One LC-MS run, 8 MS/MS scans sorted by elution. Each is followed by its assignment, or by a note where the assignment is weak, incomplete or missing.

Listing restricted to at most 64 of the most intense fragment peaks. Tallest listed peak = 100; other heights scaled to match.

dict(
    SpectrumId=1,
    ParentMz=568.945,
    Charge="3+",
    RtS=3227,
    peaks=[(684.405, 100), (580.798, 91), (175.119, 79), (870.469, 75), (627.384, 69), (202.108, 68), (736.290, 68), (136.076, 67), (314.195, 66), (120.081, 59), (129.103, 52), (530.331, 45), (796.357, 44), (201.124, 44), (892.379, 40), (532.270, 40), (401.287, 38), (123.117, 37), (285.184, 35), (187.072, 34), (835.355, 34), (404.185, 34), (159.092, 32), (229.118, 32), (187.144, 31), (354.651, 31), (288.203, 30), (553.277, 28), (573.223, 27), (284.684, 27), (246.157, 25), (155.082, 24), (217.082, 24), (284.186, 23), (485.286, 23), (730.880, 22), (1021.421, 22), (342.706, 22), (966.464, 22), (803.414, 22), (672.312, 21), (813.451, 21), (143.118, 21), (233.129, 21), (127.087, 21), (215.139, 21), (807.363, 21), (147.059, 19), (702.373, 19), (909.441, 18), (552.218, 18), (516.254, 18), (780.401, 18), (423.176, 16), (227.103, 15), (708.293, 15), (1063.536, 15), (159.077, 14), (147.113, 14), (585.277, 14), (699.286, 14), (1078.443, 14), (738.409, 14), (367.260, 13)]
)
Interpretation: N(+0.98)EGRDYVGEGPEILR
Assignment confidence: high
Fragment annotation: [(127.087, "int(GP-28)"), (136.076, "immonium Y"), (155.082, "int(GP)"), (159.077, "int(EG-28)"), (175.119, "y1"), (187.072, "int(EG)"), (217.082, "a2"), (227.103, "int(PE)"), (288.203, "y2"), (314.195, "y5^2"), (342.706, "y6^2"), (401.287, "y3"), (530.331, "y4"), (573.223, "b5"), (627.384, "y5"), (684.405, "y6"), (702.373, "y12^2"), (708.293, "a6"), (730.880, "y13^2"), (736.290, "b6"), (807.363, "a7"), (813.451, "y7"), (835.355, "b7"), (870.469, "y8"), (892.379, "b8"), (1021.421, "b9"), (1078.443, "b10")]

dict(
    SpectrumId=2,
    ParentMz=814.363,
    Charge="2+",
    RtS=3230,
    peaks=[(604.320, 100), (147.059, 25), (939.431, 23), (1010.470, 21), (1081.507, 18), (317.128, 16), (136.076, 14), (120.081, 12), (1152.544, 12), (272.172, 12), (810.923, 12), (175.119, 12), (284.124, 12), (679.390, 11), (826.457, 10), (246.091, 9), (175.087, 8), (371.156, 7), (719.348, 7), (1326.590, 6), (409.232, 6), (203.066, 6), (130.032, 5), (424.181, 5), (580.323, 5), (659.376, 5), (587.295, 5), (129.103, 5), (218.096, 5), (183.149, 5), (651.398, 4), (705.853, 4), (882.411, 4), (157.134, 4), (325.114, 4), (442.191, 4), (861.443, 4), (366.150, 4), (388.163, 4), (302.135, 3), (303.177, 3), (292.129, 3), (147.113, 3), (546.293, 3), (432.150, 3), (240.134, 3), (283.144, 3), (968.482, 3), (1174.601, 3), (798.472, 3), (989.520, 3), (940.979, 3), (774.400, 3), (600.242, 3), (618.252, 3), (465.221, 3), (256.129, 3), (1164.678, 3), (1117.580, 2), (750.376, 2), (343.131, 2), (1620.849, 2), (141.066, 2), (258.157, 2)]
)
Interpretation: DSVC(+71.04)AAAGYDPGFQR
Assignment confidence: high
Fragment annotation: [(120.081, "immonium F"), (136.076, "immonium Y"), (175.119, "y1"), (203.066, "b2"), (218.096, "int(C(+71.04)A-28)"), (246.091, "int(C(+71.04)A)"), (284.124, "b3-18"), (292.129, "int(AGY)"), (302.135, "b3"), (303.177, "y2"), (317.128, "int(C(+71.04)AA)"), (388.163, "int(C(+71.04)AAA)"), (587.295, "y5-17"), (600.242, "b6-18"), (604.320, "y5"), (618.252, "b6"), (719.348, "y6"), (882.411, "y7"), (939.431, "y8"), (1010.470, "y9"), (1081.507, "y10"), (1152.544, "y11"), (1326.590, "y12")]

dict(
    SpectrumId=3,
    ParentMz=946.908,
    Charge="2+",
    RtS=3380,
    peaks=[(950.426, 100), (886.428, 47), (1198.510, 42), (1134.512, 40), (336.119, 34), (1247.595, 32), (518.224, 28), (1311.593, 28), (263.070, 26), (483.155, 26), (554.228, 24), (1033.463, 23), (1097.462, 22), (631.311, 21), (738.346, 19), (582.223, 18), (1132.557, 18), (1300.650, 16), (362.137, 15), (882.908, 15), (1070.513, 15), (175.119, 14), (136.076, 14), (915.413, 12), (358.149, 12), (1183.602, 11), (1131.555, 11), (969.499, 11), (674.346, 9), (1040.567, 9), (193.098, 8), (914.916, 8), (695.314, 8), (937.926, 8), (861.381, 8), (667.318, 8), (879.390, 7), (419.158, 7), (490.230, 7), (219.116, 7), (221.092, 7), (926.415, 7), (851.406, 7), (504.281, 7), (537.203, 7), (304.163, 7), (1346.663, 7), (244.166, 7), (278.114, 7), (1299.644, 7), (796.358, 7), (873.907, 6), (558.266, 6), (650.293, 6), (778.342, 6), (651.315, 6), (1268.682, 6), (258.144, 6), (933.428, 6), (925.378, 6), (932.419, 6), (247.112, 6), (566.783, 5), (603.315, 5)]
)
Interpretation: GYDM(+15.99)VLTMPDSM(+31.99)SLER
Assignment confidence: moderate
Other candidates: GYDM(+15.99)VLTM(+31.99)PDSMSLER - very low
Fragment annotation for the first candidate: [(136.076, "immonium Y"), (175.119, "y1"), (193.098, "a2"), (221.092, "b2"), (304.163, "y2"), (336.119, "b3"), (362.137, "int(DM(+15.99)V)"), (419.158, "b4-64"), (483.155, "b4"), (504.281, "y4"), (518.224, "b5-64"), (554.228, "a5"), (582.223, "b5"), (631.311, "b6-64"), (695.314, "b6"), (778.342, "b7-18"), (796.358, "b7"), (914.916, "parent-64^2"), (915.413, "parent-64^2 iso1"), (1097.462, "y9"), (1198.510, "y10"), (1311.593, "y11")]

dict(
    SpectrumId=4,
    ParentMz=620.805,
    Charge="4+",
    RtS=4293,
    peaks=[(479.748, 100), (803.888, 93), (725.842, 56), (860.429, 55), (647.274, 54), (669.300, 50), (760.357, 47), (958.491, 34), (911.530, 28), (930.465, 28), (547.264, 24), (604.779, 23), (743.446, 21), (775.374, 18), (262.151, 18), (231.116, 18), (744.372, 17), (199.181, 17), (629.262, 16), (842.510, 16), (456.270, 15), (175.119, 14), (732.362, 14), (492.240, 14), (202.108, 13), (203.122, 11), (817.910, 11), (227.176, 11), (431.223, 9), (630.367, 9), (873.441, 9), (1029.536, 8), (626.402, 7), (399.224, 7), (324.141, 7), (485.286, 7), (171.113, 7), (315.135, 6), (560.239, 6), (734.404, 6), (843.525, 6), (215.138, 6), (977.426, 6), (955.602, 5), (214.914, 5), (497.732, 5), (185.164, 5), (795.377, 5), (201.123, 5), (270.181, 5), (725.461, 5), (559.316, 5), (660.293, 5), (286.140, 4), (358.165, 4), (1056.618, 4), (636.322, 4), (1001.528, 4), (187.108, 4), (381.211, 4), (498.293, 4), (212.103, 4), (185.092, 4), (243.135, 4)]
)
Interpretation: DRSSNSILGVLEDVSSRGDTESR selected as M+1
Assignment confidence: very high
Fragment annotation: [(171.113, "int(LG)"), (175.119, "y1"), (187.108, "int(VS)"), (199.181, "int(IL-28)"), (201.123, "int(SI)"), (215.138, "int(LE-28)"), (227.176, "int(IL)"), (243.135, "int(LE)"), (262.151, "y2"), (270.181, "int(LGV)"), (315.135, "b6-18^2"), (324.141, "b6^2"), (399.224, "int(GVLE)"), (492.240, "y4"), (497.732, "y9^2"), (547.264, "y10^2"), (560.239, "b5"), (604.779, "y11^2"), (629.262, "b6-18"), (647.274, "b6"), (660.293, "y12-18^2"), (669.300, "y12^2"), (725.842, "y13^2"), (732.362, "a7"), (760.357, "b7"), (775.374, "y14^2"), (795.377, "y15-17^2"), (803.888, "y15^2"), (860.429, "y16^2"), (873.441, "b8"), (930.465, "b9"), (977.426, "y9-17"), (1029.536, "b10")]

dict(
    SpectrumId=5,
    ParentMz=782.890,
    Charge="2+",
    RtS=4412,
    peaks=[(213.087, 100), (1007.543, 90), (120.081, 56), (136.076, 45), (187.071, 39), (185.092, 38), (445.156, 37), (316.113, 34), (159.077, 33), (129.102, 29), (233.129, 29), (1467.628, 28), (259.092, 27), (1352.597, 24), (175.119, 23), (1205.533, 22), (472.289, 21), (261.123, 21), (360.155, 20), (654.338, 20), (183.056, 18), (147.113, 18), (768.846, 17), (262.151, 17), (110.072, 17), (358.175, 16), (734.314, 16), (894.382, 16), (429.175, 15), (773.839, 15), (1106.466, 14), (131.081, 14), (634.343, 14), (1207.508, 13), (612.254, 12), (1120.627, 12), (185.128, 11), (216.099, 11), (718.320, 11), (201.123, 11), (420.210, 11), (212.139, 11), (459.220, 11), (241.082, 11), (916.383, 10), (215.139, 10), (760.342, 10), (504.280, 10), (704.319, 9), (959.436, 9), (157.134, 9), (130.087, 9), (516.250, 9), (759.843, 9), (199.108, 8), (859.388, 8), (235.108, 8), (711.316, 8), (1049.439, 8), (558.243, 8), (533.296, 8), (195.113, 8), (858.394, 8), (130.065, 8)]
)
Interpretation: DAEELPYITIESGK
Assignment confidence: very high
Fragment annotation: [(129.102, "y1-18"), (130.087, "y1-17"), (136.076, "immonium Y"), (147.113, "y1"), (159.077, "a2"), (187.071, "b2"), (316.113, "b3"), (420.210, "y4"), (445.156, "b4"), (504.280, "y9^2"), (533.296, "y5"), (558.243, "b5"), (634.343, "y6"), (1007.543, "y9"), (1120.627, "y10")]

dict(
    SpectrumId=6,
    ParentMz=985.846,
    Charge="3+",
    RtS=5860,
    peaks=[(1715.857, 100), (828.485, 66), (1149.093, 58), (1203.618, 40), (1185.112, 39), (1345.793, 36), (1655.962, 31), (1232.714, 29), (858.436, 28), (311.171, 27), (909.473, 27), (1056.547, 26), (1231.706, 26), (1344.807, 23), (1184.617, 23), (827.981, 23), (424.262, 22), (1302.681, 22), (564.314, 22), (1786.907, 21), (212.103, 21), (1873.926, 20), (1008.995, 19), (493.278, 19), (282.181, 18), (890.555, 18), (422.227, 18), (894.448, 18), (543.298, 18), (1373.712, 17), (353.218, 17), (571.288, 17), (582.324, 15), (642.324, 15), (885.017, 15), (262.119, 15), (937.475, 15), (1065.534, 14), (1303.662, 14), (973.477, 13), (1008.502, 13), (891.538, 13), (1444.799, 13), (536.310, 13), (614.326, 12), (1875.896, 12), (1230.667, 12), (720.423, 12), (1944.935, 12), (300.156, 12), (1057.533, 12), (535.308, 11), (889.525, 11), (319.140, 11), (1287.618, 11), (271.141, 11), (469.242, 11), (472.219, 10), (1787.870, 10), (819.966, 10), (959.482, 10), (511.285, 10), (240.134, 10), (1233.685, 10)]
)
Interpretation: GLFNGVAPAIAASAPC(+71.04)AAVFFGAYDSLKR
Assignment confidence: low
Fragment annotation: [(240.134, "int(APA)"), (271.141, "int(NGV)"), (282.181, "int(PAI)"), (319.140, "int(FNG)"), (353.218, "int(APAI)"), (472.219, "b5-17"), (511.285, "int(PAIAAS)"), (571.288, "b6-17"), (642.324, "b7-17"), (858.436, "y15^2"), (909.473, "y8"), (937.475, "y17^2"), (1008.502, "y19^2"), (1008.995, "y19^2 iso1"), (1056.547, "y9"), (1149.093, "y22^2"), (1184.617, "y23^2"), (1185.112, "y23^2 iso1"), (1203.618, "y10"), (1302.681, "y11"), (1373.712, "y12"), (1715.857, "y15"), (1786.907, "y16"), (1873.926, "y17"), (1944.935, "y18")]

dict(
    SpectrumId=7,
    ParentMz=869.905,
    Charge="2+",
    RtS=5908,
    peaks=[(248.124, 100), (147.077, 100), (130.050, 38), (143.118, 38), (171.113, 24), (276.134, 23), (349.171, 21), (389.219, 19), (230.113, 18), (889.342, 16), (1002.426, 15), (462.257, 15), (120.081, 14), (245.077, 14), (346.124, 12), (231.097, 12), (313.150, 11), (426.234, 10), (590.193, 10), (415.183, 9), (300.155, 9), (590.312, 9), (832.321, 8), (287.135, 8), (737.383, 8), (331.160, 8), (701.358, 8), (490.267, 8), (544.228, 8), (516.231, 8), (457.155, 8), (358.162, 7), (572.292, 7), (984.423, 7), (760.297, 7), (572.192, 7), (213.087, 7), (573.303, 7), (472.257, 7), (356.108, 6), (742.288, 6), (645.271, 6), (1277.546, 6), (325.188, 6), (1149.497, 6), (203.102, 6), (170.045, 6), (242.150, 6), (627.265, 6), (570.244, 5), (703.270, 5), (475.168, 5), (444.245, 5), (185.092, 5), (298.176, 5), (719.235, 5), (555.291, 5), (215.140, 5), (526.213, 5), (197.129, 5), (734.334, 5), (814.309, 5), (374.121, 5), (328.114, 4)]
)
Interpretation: GIEDETDEIFQLTTQ
Assignment confidence: very high
Fragment annotation: [(120.081, "immonium F"), (130.050, "y1-17"), (143.118, "a2"), (147.077, "y1"), (171.113, "b2"), (185.092, "int(TT-18)"), (197.129, "int(LT-18)"), (203.102, "int(TT)"), (215.140, "int(LT)"), (230.113, "y2-18"), (231.097, "y2-17"), (242.150, "int(QL)"), (245.077, "int(ED)"), (248.124, "y2"), (276.134, "int(FQ)"), (300.155, "b3"), (328.114, "int(DET-18)"), (331.160, "y3-18"), (346.124, "int(DET)"), (349.171, "y3"), (356.108, "int(EDE-18)"), (358.162, "int(IED)"), (374.121, "int(EDE)"), (389.219, "int(IFQ)"), (415.183, "b4"), (444.245, "y4-18"), (462.257, "y4"), (475.168, "int(EDET)"), (490.267, "int(FQLT)"), (516.231, "a5"), (526.213, "b5-18"), (544.228, "b5"), (590.312, "y5"), (627.265, "b6-18"), (645.271, "b6"), (737.383, "y6"), (742.288, "b7-18"), (760.297, "b7"), (889.342, "b8"), (984.423, "b9-18"), (1002.426, "b9"), (1149.497, "b10"), (1277.546, "b11")]

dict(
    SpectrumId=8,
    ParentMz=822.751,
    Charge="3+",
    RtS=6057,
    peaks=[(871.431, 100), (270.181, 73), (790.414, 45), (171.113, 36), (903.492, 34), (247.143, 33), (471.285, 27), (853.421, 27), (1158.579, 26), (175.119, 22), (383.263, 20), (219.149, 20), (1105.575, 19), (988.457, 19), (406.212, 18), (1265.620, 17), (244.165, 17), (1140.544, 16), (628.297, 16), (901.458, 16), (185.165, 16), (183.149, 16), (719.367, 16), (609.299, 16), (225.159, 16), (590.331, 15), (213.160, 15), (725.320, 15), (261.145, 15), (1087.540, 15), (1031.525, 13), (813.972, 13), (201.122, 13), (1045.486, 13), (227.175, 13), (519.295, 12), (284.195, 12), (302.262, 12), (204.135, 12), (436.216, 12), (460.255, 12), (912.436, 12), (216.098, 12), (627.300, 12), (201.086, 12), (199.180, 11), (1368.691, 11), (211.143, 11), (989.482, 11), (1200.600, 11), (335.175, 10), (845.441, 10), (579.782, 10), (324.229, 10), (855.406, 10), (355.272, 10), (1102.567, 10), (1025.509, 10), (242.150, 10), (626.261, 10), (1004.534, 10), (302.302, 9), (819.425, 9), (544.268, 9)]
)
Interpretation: VFVNPSQSEVLC(+57.02)TTIAEALAMGK selected as M+1
Assignment confidence: very high
Fragment annotation: [(204.135, "y2"), (219.149, "a2"), (247.143, "b2"), (335.175, "y3"), (406.212, "y4"), (460.255, "b4"), (519.295, "y5"), (590.331, "y6"), (719.367, "y7"), (790.414, "y8"), (903.492, "y9"), (988.457, "b9"), (1004.534, "y10"), (1087.540, "b10"), (1105.575, "y11"), (1265.620, "y12")]

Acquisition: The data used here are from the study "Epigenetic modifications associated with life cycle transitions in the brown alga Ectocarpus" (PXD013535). Species sampled: Ectocarpus siliculosus. Experimental condition: strain: Ec32; material: histones from isolated nuclei; extract: acid-extracted histones, SDS-PAGE gel band, protease digest. Cleavage enzyme: trypsin. Instrument used: Q Exactive HF-X. Fragmentation used: HCD.